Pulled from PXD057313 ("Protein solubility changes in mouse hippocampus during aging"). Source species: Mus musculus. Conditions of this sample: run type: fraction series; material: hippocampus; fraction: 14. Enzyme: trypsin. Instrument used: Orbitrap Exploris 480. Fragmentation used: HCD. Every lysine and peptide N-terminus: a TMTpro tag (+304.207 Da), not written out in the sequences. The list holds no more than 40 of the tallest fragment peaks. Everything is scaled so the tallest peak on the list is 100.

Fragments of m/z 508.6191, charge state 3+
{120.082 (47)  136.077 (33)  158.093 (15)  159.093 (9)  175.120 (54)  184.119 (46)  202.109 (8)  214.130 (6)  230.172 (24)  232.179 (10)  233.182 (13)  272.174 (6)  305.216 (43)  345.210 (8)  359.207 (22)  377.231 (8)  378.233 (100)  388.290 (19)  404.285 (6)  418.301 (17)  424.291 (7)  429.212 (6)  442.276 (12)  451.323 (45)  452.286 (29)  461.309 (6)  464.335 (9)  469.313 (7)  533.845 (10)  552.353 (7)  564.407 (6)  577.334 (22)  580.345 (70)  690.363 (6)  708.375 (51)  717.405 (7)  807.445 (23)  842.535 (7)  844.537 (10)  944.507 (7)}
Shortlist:
1. FQHVMSITTR, 99%
Mods: only the fixed ones | Molecular formula: C61[13C]7H111N17[15N]2O18S | Calculated mass: 1522.8251 Da | Taxon: Mus musculus | Neutral mass: 1522.835 Da
Interpreted peaks: 175.12: y1; 577.33: y5; 708.38: y6; 807.45: y7; 944.51: y8; 452.29: b1; 580.35: b2; 717.41: b3; 359.21: b3^2; 158.09: y1-NH3; 690.36: y6-H2O; 424.29: a1; 552.35: a2; 120.08: immonium F; 305.22: whole tag